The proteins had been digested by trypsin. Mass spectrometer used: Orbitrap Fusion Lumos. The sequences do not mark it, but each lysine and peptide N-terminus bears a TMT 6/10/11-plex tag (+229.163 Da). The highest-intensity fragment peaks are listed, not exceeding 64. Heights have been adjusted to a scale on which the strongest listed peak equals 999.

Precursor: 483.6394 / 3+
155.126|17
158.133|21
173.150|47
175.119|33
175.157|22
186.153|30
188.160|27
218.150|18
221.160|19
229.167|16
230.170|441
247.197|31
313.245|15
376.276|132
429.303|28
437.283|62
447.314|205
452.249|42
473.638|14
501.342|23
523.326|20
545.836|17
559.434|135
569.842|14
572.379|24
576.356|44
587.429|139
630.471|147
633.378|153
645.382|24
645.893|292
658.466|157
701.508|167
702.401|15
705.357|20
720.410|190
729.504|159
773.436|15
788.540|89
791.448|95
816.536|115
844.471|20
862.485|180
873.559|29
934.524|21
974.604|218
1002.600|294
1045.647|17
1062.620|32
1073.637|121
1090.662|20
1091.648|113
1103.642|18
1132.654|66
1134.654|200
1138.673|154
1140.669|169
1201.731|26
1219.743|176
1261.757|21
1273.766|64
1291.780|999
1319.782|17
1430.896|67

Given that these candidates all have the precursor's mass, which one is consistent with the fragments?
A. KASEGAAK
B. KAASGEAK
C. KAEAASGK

B fits best.

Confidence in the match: confident
Interpreted peaks:
* 376.276 = y1+
* 447.314 = y2+
* 576.356 = y3+
* 633.378 = y4+
* 720.410 = y5+
* 791.448 = y6+
* 862.485 = y7+
* 587.429 = b1+
* 658.466 = b2+
* 729.504 = b3+
* 816.536 = b4+
* 873.559 = b5+
* 437.283 = b5++
* 1002.600 = b6+
* 1073.637 = b7+
* 429.303 = y2-H2O+
* 702.401 = y5-H2O+
* 773.436 = y6-H2O+
* 844.471 = y7-H2O+
* 559.434 = a1+
* 630.471 = a2+
* 701.508 = a3+
* 788.540 = a4+
* 974.604 = a6+
* 1045.647 = a7+
* 230.170 = whole tag